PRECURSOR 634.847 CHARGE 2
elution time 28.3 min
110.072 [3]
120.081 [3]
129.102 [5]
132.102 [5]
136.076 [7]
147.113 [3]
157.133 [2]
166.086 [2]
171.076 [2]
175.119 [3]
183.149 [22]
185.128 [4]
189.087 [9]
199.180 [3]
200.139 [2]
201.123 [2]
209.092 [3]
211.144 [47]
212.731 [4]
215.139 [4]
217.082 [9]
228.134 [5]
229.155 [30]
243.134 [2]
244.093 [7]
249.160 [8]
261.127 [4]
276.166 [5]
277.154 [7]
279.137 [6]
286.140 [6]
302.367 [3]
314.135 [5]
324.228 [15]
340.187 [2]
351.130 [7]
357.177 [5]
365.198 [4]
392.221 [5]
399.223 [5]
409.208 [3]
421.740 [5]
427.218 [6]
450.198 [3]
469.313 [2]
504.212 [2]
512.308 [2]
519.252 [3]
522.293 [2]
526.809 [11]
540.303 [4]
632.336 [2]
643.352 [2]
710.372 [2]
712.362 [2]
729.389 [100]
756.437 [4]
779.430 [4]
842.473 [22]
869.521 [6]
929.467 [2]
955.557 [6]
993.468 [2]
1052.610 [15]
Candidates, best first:
  SEPLLPINETR: 99%
Theoretical neutral mass: 1267.6772 Da; Bond coverage: 8 of 10; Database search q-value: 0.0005; Specificity: one end was not made by the enzyme
What each peak is:
m/z 729.389: y6+
m/z 211.144: internal PL
m/z 842.473: y7+
m/z 183.149: internal PL-CO
m/z 324.228: internal PLL
m/z 1052.610: y9+
m/z 526.809: y9++
m/z 189.087: a2+
m/z 217.082: b2+
m/z 244.093: internal NE
m/z 286.140: a3+
m/z 955.557: y8+
m/z 427.218: b4+
m/z 314.135: b3+
m/z 357.177: internal INE
m/z 228.134: internal IN
m/z 421.740: y7++
m/z 276.166: y2+
m/z 399.223: a4+
m/z 365.198: y6++
m/z 540.303: b5+
m/z 175.119: y1+
m/z 409.208: b4-H2O+
m/z 519.252: y4+
m/z 340.187: internal EPL
m/z 512.308: a5+
m/z 712.362: y6-NH3+
m/z 522.293: b5-H2O+
m/z 632.336: y5+
m/z 200.139: internal IN-CO

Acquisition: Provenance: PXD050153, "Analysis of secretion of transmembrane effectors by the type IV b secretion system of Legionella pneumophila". In terms of species, the sample is from Legionella pneumophila. For digestion, trypsin was used. The mass spectrometer used was Q Exactive, with HCD as the fragmentation method.